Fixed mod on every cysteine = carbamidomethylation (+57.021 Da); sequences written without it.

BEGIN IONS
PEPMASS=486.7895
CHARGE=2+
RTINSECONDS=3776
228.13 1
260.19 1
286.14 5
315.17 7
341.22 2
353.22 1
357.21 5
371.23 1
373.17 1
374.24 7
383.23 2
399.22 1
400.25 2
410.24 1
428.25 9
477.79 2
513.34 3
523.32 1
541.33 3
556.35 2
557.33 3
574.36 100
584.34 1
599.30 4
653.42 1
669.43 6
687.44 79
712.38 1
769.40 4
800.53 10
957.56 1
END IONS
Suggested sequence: GDIISLNLK [99%]
Chemical formula: C43H77N11O14; Monoisotopic mass: 971.5651 Da; Bond coverage: 5 of 8; From protein: DUF3570 domain-containing protein (SAMN05444388_12510, A0A1M5W928); Residues: 382-390; Measured neutral mass: 971.564 Da; Stretches of unproven order: G1-D2, S5-L6, L8-K9
Matched peaks: 228.13 (int(LN)) | 260.19 (y2) | 286.14 (b3) | 315.17 (int(SLN)) | 341.22 (int(LNL)) | 357.21 (y3-17) | 371.23 (a4) | 374.24 (y3) | 399.22 (b4) | 428.25 (int(ISLN)) | 477.79 (parent-18^2) | 556.35 (y5-18) | 557.33 (y5-17) | 574.36 (y5) | 669.43 (y6-18) | 687.44 (y6) | 800.53 (y7)

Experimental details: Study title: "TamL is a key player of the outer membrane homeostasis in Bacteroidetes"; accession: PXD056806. Species: Flavobacterium johnsoniae. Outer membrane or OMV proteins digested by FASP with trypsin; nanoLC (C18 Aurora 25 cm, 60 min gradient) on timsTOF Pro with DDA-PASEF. The sample: medium: CYE medium. The peptides come from proteins digested with trypsin. Mass spectrometer: timsTOF Pro.